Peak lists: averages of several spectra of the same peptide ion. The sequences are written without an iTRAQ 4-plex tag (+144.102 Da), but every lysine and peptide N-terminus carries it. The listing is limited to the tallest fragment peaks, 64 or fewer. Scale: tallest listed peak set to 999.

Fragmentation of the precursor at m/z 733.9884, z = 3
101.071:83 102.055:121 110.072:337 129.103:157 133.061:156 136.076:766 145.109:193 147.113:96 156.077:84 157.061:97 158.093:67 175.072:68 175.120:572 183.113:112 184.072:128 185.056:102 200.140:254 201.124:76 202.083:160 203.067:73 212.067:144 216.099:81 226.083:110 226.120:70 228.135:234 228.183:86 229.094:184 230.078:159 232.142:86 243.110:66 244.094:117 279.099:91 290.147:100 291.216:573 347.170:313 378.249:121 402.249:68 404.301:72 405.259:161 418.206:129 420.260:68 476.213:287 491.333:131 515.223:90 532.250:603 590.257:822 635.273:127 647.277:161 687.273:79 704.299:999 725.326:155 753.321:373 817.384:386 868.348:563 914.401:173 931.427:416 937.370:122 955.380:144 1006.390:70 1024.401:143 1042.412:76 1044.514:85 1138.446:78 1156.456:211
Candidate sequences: {"SDENYDSSNLNLGDNQDR": 0.99}
Molecular formula: C84[13C]3H134N27[15N]O39 | Bonds covered: 17 of 17 | Residues the ladder does not order: none
Annotated peaks:
101.071	immonium Q
102.055	immonium E
136.076	immonium Y
145.109	intact tag
157.061	int. SS-H2O
158.093	y1-NH3
175.072	int. SS
175.120	y1
184.072	int. SN-H2O
185.056	int. DS-H2O
200.140	int. NL-CO
202.083	int. SN
203.067	int. DS
216.099	int. EN-CO
226.083	int. EN-H2O
228.135	int. NL
230.078	int. DN
232.142	b1
243.110	int. NQ
244.094	int. EN
279.099	int. YD
290.147	y2
347.170	b2
418.206	y3
476.213	b3
515.223	y4-NH3
532.250	y4
590.257	b4
647.277	y5
687.273	y6-NH3
704.299	y6
725.326	a5
753.321	b5
817.384	y7
868.348	b6
914.401	y8-NH3
931.427	y8
937.370	b7-H2O
955.380	b7
1024.401	b8-H2O
1042.412	b8
1044.514	y9
1138.446	b9-H2O
1156.456	b9

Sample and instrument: The specimen is from Plasmodium falciparum. Method used for fragmentation: HCD.